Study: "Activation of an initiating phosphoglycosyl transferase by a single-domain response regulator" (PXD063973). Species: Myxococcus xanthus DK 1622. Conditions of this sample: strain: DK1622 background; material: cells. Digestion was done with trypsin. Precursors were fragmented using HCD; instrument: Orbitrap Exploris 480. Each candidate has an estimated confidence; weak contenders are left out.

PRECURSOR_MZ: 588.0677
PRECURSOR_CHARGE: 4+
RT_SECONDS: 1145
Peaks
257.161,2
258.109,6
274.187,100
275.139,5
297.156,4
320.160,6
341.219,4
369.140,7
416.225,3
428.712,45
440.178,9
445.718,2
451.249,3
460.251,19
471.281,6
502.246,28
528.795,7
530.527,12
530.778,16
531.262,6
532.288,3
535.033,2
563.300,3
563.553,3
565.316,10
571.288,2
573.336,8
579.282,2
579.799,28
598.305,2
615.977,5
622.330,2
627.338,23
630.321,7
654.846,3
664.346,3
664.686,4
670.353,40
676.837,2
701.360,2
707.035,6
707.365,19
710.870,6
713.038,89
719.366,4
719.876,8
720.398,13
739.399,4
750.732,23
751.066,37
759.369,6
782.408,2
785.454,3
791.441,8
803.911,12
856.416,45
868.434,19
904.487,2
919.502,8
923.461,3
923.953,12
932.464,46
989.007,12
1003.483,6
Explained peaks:
ion	m/z
y2	274.187
y7	785.454
y8^2	471.281
y9^2	528.795
y14^3	532.288
y15^3	565.316
y17^3	627.338
y18^3	670.353
y19^3	713.038
y19^4	535.033
y20^3	750.732
y20^4	563.300
b3	341.219
y2-NH3	257.161
y20^4 13C	563.553
y20^3 13C	751.066
Plausible peptides:
- VLQEGEVRPVGEDRPVTVDVR (prob. 0.50)
- VIQEGEVRPVGEDRPVTVDVR (prob. 0.50)
Apparently also in the isolation window: TAFPEVDGSPR (2+), giving b3 320.160, y4 416.225, y6 630.321, y8 856.416, y9 1003.483